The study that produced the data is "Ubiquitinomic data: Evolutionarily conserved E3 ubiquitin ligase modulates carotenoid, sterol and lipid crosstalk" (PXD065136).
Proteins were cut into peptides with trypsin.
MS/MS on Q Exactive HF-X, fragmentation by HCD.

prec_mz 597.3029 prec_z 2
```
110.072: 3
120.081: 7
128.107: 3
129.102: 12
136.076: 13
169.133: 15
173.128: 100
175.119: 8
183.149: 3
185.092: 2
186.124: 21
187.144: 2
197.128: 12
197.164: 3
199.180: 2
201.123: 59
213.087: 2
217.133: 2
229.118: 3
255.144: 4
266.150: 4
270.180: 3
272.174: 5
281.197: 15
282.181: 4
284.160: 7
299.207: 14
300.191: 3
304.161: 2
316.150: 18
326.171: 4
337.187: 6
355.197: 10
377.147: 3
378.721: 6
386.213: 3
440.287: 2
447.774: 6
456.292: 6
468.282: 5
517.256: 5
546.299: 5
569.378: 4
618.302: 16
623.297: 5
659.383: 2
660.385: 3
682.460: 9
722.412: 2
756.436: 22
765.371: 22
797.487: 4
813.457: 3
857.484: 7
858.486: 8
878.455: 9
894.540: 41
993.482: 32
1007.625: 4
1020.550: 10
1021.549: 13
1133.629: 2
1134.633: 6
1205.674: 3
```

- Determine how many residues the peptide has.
  The peptide has 10 residues.

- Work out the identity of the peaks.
  y1 +R 175.119, y2 +P 272.174, y3 +N 386.213, y4 +M 517.256, y5 +T 618.302, y6 +F 765.371, y7 +L 878.455, y8 +D 993.482, b2 +TV 201.123, b3 +D 316.150, y2-NH3 255.144, a2 173.128, int(DL) 229.118, immonium F 120.081

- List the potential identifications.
  1. TVDLFTMNPR (near certain, 99%)
Apparently also in the isolation window: GKLPDILPLAR (2+, m/z 596.87): b2 186.124, b3 299.207, y4 456.292, y5 569.378, y6 682.460, y7 797.487, y8 894.540, y9 1007.625